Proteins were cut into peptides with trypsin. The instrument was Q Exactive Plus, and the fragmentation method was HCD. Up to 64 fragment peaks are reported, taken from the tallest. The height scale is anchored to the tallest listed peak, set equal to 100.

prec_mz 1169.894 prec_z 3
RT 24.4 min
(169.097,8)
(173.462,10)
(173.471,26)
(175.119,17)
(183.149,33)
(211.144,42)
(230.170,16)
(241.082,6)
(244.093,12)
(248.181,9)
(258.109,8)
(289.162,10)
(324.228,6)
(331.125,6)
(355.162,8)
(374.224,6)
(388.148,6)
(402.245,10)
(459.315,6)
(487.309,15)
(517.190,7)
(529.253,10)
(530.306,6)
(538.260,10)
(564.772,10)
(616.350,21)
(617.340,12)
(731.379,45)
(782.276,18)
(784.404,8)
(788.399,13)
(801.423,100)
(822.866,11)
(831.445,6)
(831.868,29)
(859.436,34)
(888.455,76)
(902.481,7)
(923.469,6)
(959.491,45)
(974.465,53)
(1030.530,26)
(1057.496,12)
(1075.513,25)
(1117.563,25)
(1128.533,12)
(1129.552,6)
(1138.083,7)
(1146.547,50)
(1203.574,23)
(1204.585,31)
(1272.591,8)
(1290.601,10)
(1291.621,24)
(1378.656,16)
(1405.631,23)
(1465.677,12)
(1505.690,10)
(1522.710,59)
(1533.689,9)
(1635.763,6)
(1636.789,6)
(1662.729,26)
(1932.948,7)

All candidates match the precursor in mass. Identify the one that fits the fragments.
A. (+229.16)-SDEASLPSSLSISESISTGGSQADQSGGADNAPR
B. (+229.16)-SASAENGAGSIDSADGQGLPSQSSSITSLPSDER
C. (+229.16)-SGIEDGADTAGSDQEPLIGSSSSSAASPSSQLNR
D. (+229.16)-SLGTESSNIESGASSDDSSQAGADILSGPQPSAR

Best fit: C
Matched b and y fragment ions: 1 for A, 2 for B, 30 for C and 3 for D.

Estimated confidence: near certain, 99%
Fragment ions:
ion	m/z
y(1)	175.119
int PL-CO	183.149
int PL	211.144
whole tag	230.170
int DQ	244.093
int QE	258.109
y(2)	289.162
int PLI	324.228
int SDQ	331.125
int QEP	355.162
b(2)	374.224
int GSDQ	388.148
y(3)	402.245
a(3)	459.315
b(3)	487.309
y(4)	530.306
b(4)	616.350
y(5)	617.340
b(5)	731.379
b(6)	788.399
y(7)	801.423
a(7)	831.445
b(7)	859.436
y(8)	888.455
y(19)++	923.469
y(9)	959.491
b(8)	974.465
y(10)	1030.530
b(9)-H2O	1057.496
b(9)	1075.513
y(11)	1117.563
b(10)-H2O	1128.533
b(10)	1146.547
b(11)	1203.574
y(12)	1204.585
b(12)-H2O	1272.591
b(12)	1290.601
y(13)	1291.621
y(14)	1378.656
b(13)	1405.631
y(15)	1465.677
y(16)-NH3	1505.690
y(16)	1522.710
b(14)	1533.689
b(15)	1662.729